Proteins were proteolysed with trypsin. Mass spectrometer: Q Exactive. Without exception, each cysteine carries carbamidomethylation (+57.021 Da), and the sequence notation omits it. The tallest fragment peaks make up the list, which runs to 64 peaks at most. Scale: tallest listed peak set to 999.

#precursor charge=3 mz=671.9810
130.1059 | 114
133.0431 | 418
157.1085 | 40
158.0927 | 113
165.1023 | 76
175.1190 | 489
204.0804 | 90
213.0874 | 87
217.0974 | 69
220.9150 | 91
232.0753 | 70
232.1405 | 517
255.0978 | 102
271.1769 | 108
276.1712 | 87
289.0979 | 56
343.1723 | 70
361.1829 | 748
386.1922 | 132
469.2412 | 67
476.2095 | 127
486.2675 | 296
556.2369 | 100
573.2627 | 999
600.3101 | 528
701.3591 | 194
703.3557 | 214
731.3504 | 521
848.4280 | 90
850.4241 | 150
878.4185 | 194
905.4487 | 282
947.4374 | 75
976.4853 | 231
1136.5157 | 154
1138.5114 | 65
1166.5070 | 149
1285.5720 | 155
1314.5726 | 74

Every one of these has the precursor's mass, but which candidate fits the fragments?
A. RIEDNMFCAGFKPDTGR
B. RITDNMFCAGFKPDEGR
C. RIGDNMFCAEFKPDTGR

B (RITDNMFCAGFKPDEGR). Tally of matched b and y ions: 2 for A, 15 for B and 2 for C.

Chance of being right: 0.99
Explained peaks: y5 at 573.26; y3 at 361.18; b5 at 600.31; b6 at 731.35; y2 at 232.14; y1 at 175.12; C(cam) immonium at 133.04; b4 at 486.27; y8 at 905.45; y9 at 976.49; a6 at 703.36; b7 at 878.42; y6 at 701.36; y10 at 1136.52; a7 at 850.42; b10 at 1166.51; y4 at 476.21; y1-NH3 at 158.09; y5-NH3 at 556.24; int. CA-CO at 204.08; y7 at 848.43; int. PD at 213.09; int. FK at 276.17; int. CA at 232.08; y3-H2O at 343.17; b4-NH3 at 469.24; a10 at 1138.51; int. CAG at 289.10; y1-H2O at 157.11